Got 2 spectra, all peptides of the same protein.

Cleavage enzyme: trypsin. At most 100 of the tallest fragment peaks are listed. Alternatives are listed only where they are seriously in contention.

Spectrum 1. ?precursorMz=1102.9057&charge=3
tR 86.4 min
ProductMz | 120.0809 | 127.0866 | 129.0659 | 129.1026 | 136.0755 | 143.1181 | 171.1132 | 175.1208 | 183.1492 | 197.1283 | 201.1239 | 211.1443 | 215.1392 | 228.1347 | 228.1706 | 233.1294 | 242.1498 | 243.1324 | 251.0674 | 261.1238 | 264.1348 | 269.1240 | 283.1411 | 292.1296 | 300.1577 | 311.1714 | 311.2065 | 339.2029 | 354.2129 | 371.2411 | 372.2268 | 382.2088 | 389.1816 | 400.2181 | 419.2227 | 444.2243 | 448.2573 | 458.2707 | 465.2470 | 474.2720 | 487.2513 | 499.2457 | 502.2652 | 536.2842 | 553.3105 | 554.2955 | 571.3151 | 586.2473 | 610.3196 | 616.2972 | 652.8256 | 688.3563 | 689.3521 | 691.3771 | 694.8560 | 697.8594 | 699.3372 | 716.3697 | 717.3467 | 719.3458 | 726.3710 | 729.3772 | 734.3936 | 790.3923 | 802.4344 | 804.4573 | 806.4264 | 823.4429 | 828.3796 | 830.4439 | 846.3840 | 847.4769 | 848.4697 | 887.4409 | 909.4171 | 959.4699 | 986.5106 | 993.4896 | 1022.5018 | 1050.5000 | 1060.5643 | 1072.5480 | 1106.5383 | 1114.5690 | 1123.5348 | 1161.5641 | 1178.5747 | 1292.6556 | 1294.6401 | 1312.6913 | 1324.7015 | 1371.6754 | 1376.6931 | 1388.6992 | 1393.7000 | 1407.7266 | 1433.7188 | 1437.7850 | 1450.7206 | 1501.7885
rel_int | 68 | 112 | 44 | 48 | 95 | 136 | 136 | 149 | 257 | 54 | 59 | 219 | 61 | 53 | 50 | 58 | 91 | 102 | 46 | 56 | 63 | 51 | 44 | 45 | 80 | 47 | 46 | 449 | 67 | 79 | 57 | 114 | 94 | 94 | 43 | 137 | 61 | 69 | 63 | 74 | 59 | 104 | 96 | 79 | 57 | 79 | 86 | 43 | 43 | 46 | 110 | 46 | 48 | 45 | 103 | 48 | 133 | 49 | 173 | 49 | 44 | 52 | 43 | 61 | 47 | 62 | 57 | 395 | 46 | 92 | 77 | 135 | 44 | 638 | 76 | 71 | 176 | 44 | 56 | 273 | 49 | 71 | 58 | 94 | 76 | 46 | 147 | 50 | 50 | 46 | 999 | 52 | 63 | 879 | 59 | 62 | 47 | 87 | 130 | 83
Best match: AGASIK(carb)YITETSGAGIELLPLQYPANM(ox)SPVR
Confidence: 90%
Fragment annotation: y12-CH4SO (1324.70) | y12 (1388.70) | y8 (887.44) | int(PLQ) (339.20) | y8-CH4SO (823.44) | y9 (1050.50) | int(LP-CO) (183.15) | int(LP) (211.14) | y9-CH4SO (986.51) | b7-NH3 (717.35) | y1 (175.12) | y10 (1178.57) | y8++ (444.22) | int(GI-CO) (143.12) | int(GI) (171.11) | b8 (847.48) | b15 (1450.72) | b5-H2O (382.21) | b13-H2O++ (652.83) | y12++ (694.86) | int(IE) (243.13) | int(PLQY) (502.27) | imm(Y) (136.08) | y10-CH4SO (1114.57) | int(QYP) (389.18) | b5 (400.22) | b8-NH3 (830.44) | int(LQ) (242.15) | y13-CH4SO (1437.79) | b6 (571.32) | y13 (1501.79) | int(GIE) (300.16) | b6-NH3 (554.30) | y3 (371.24) | y4 (458.27) | y3-NH3 (354.21) | b14-NH3 (1376.69) | int(QY-CO) (264.13) | y7 (790.39) | int(IK(carb)Y) (448.26) | int(IT) (215.14) | int(SI) (201.12) | b14 (1393.70) | int(YP-CO) (233.13) | a5 (372.23) | b6-H2O (553.31) | int(YP) (261.12) | int(PV) (197.13) | y12-NH3 (1371.68) | b4-H2O (269.12) | b7-H2O (716.37) | y6 (719.35) | b15-NH3 (1433.72) | b11-NH3 (1161.56) | b14-H2O++ (688.36) | int(QY) (292.13) | b2 (129.07) | int(PAN) (283.14) | b7 (734.39)

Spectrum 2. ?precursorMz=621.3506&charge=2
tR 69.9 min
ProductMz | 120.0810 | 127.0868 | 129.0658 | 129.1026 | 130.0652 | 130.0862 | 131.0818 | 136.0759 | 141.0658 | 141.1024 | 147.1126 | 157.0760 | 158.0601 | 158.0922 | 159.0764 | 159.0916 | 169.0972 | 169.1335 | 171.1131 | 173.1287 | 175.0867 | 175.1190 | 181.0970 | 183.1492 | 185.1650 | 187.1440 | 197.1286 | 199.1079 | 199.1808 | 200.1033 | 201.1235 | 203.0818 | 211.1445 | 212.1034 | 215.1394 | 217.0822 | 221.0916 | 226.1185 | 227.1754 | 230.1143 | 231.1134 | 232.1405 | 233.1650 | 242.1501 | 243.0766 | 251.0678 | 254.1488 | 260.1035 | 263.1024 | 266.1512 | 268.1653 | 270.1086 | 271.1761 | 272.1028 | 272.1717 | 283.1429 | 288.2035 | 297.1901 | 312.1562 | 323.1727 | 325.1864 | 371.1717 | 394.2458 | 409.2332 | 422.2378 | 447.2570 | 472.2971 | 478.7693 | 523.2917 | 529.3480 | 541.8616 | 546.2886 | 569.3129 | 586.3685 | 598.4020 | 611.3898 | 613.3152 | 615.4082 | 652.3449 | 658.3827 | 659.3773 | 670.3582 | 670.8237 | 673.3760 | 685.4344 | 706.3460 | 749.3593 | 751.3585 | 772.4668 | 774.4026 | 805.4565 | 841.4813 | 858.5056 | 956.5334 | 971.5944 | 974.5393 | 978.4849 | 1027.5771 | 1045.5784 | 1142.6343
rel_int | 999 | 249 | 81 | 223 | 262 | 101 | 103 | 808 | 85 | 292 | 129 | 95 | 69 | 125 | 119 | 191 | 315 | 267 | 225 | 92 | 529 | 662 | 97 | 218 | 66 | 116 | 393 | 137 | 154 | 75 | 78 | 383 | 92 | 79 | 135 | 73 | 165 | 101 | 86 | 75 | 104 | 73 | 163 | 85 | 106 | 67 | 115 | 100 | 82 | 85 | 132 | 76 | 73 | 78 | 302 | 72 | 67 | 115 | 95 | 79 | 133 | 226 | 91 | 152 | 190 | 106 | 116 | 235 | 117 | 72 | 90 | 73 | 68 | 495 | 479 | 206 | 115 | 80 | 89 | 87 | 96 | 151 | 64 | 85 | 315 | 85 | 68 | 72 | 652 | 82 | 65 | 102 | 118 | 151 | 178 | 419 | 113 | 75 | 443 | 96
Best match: VPAW(ox)SVGALIGR
Confidence: 90%
Fragment annotation: y1 (175.12) | y8 (772.47) | y6 (586.37) | y10 (1045.58) | y9 (974.54) | b2 (197.13) | y7 (685.43) | a2 (169.13) | y9-H2O++ (478.77) | int(PAW(ox)) (371.17) | imm(W) (159.09) | y9-H2O (956.53) | b3 (268.17) | y1-NH3 (158.09) | y10++ (523.29) | y11 (1142.63) | int(GAL) (242.15) | y10-H2O (1027.58) | y2 (232.14) | y5 (529.35)

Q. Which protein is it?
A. RRM domain-containing protein (PTSG_00905, F2TXU0, Salpingoeca rosetta).

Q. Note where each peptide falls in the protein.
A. AGASIKYITETSGAGIELLPLQYPANMSPVR (293-323), VPAWSVGALIGR (400-411).

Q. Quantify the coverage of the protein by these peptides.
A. Of the 947 residues in the protein, the peptides cover 43, or 5%.